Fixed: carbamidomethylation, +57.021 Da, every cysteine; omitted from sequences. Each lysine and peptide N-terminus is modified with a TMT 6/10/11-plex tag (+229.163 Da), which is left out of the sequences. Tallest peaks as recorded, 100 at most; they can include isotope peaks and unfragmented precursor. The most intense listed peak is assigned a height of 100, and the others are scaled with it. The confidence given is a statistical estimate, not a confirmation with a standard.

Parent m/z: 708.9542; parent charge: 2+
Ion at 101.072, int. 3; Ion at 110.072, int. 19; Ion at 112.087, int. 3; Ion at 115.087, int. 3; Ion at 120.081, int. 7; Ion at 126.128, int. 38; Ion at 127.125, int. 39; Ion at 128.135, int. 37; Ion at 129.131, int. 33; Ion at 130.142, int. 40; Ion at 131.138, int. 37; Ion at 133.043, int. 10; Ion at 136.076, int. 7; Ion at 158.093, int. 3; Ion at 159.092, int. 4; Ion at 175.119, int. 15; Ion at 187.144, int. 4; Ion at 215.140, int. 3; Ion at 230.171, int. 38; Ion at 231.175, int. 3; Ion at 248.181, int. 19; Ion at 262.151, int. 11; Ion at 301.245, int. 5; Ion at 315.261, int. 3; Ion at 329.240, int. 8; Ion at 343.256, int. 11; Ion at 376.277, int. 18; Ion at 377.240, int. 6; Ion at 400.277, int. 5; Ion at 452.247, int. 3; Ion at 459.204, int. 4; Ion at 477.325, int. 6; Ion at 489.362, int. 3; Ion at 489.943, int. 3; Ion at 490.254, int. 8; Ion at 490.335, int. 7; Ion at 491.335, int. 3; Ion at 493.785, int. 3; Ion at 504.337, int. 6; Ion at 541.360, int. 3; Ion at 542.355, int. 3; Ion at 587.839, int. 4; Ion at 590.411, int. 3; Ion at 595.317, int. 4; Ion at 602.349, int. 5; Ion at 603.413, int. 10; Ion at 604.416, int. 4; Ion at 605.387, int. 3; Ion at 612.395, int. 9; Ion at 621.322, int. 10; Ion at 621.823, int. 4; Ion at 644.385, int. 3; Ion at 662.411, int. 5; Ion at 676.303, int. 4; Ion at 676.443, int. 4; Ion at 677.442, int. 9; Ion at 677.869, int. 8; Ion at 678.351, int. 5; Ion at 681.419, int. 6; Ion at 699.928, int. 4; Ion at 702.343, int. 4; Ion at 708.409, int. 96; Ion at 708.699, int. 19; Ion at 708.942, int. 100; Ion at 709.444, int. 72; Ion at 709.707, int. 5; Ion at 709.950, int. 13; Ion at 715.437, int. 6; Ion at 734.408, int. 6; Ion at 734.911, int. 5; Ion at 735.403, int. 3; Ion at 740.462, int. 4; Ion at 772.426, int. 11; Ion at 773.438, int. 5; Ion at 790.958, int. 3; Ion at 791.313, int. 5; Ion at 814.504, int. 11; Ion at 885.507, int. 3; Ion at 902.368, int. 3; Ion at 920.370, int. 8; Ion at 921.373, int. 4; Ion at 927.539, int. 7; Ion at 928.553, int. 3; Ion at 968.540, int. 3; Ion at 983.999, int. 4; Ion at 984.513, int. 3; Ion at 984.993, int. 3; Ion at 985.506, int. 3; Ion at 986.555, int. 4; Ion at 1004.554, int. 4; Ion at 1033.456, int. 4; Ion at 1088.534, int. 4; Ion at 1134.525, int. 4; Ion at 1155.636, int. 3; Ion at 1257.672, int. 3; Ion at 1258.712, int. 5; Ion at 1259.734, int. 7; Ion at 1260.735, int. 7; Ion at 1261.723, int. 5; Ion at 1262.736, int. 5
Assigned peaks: [(110.07, "Imm-H"), (120.08, "Imm-F"), (126.13, "tag reporter"), (127.13, "tag reporter"), (128.14, "tag reporter"), (129.13, "tag reporter"), (130.14, "tag reporter"), (131.14, "tag reporter"), (230.17, "cleaved tag"), (231.18, "cleaved tag isotope"), (376.28, "y1+"), (377.24, "b1+"), (477.33, "y2+"), (590.41, "y3+"), (603.41, "b3+"), (604.42, "b3+ isotope"), (677.44, "y4+"), (740.46, "b4+"), (814.50, "y5+")]
Best match: FLLHSLTK [firm]
Elemental formula: C62[13C]8H115N13[15N]2O15
Precursor error: +2.3 ppm
Share of listed intensity explained: 34%
Cleavages seen: 6 of 7
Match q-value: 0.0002
Protein: Intraflagellar transport protein 122 homolog (Ift122, A0ABK0LHF1)
Residues: 991-998
Species: Rattus norvegicus
Neutral mass: 1415.894 Da
Order taken from the database: none

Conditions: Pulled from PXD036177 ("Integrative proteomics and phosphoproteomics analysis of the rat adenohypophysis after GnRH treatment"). Taxon: Rattus norvegicus. The sample: material: adenohypophysis; multiplexed conditions: negative control and GnRH (gonadorelin) treated. Cleavage enzyme: trypsin. The measurements used Q Exactive HF as the mass spectrometer and HCD for fragmentation.